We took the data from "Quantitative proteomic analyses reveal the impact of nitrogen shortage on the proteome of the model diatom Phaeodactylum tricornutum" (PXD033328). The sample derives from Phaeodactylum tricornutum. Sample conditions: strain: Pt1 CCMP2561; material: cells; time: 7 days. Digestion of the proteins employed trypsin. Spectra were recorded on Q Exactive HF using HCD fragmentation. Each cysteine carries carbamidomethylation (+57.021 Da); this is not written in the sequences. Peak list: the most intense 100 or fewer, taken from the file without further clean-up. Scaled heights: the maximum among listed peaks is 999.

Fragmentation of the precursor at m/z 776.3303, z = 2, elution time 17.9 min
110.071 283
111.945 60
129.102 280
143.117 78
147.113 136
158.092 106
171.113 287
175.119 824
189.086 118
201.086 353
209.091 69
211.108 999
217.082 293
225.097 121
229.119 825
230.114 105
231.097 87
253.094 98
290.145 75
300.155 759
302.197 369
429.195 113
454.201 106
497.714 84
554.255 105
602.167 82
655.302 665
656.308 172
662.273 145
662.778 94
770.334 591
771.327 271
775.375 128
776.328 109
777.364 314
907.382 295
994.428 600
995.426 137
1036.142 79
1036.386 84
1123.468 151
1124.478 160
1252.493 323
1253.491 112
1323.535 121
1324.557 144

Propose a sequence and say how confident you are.
(ac)-SVAEESHDTTYDR (0.99)

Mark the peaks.
175.119 y1, 290.145 y2, 554.255 y4, 655.302 y5, 770.334 y6, 907.382 y7, 454.201 y7 2+, 994.428 y8, 497.714 y8 2+, 1123.468 y9, 1252.493 y10, 1323.535 y11, 662.273 y11 2+, 229.119 b2, 300.155 b3, 429.195 b4, 158.092 y1-NH3, 211.108 b2-H2O, 776.328 parent 2+, 143.117 int. VA-CO, 171.113 int. VA, 189.086 int. ES-CO, 201.086 int. AE, 217.082 int. ES, 225.097 int. SH, 253.094 int. HD, 110.071 H immonium, 656.308 y5 iso1, 662.778 y11 2+ iso1, 995.426 y8 iso1, 1124.478 y9 iso1, 1253.491 y10 iso1

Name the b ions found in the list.
b2, b3 and b4.